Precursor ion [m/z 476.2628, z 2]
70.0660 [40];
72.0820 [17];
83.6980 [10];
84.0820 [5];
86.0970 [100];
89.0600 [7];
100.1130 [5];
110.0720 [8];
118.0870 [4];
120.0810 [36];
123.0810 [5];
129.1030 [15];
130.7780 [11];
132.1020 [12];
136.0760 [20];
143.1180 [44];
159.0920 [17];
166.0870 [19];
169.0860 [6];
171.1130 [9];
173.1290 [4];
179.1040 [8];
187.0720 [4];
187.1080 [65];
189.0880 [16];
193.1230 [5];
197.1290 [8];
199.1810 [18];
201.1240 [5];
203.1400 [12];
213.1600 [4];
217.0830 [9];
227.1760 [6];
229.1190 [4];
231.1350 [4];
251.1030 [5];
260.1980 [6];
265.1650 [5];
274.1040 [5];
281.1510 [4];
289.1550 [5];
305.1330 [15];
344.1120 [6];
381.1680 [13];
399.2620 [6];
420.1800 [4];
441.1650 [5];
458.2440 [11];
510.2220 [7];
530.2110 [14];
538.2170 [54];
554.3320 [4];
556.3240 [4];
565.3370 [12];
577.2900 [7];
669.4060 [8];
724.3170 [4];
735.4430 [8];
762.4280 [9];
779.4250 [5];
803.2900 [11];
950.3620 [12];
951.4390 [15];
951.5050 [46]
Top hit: SEGLFSAKL
Reliability: 0.70
Observed mass: 950.511 Da
Peaks accounted for: 84.0820 imm. K-NH3 | 86.0970 imm. L/I | 120.0810 imm. F | 132.1020 y1+ | 189.0880 a2+ | 201.1240 y4-NH3++ | 217.0830 b2+ | 260.1980 y2+ | 274.1040 b3+ | 565.3370 y5+ | 735.4430 y7+

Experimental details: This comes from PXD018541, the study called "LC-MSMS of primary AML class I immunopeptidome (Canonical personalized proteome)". The sample was obtained from Homo sapiens. The study sought tumor-specific antigens for an anti-leukemia vaccine by deep profiling of MHC class I-presented peptides from primary acute myeloid leukemia samples of 19 patients. Immunopeptidomes were searched against personalized canonical proteomes derived from each patient's RNA sequencing. One patient sample was expanded as a xenograft tumor in immunodeficient mice. Sample details: material: xenograft tumor from NSG mouse; clinical group: acute myeloid leukemia; extract: MHC class I peptides. Prep note: protease digestion skipped. The mass spectrometer used for acquisition was Q Exactive HF.